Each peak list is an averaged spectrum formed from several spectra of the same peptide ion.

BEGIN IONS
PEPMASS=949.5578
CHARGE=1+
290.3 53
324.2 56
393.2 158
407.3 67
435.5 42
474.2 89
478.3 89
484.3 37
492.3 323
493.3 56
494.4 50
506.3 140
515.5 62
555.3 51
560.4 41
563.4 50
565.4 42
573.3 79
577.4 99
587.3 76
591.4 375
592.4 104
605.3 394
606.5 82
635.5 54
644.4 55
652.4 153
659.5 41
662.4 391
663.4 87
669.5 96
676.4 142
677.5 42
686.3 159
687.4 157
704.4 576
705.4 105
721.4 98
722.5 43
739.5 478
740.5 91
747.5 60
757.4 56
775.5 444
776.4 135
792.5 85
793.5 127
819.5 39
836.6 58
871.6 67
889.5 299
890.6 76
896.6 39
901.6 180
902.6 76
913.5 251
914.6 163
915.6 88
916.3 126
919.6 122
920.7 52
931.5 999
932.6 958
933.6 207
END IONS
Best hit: IPSHAVVAR (0.99)
Modified residues: none | Formula: C42H72N14O11 | Matched intensity: 40% | Protein: Serotransferrin (Tf, P12346) | Species: Rattus norvegicus | Order not fixed by the main ion series: I1-P2, H4-A5
Annotation: 478.3 a5, 506.3 b5, 577.4 a6, 587.3 b6-18, 605.3 b6, 652.4 y6, 676.4 a7, 704.4 b7, 705.4 b7 isotope, 721.4 y7-18, 722.5 y7-18 isotope, 739.5 y7, 740.5 y7 isotope, 775.5 b8, 776.4 b8 isotope, 931.5 precursor-18

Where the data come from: Organism: Rattus norvegicus. Fragmentation was carried out by CID. Fragment m/z values are accurate only to about 0.5.